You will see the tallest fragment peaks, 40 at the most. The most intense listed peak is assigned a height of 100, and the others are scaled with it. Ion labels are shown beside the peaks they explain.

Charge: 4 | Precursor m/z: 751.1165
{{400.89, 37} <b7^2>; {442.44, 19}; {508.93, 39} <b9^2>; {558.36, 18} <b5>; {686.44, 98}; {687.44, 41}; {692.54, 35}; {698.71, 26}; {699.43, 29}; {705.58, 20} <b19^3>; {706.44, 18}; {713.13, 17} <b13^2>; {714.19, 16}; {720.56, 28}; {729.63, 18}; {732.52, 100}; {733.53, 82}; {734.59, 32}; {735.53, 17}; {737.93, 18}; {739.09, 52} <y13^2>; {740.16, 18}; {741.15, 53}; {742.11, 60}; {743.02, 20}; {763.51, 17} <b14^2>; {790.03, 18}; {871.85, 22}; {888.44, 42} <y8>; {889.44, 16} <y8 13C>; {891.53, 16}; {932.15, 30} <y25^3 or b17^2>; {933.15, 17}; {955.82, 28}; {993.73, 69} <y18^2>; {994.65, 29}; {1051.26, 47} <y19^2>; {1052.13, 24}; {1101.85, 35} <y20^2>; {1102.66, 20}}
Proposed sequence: HAVIHNQTN[+0.9840]GSTYTPLQHIHSGQGQFK, probability 75%
Precursor neutral mass: 3000.437 Da

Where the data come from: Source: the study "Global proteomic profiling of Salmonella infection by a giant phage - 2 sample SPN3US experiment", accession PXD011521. Digestion enzyme: trypsin. MS used: LTQ Orbitrap Velos. Fragments were measured at unit resolution, so match them within 0.5 m/z.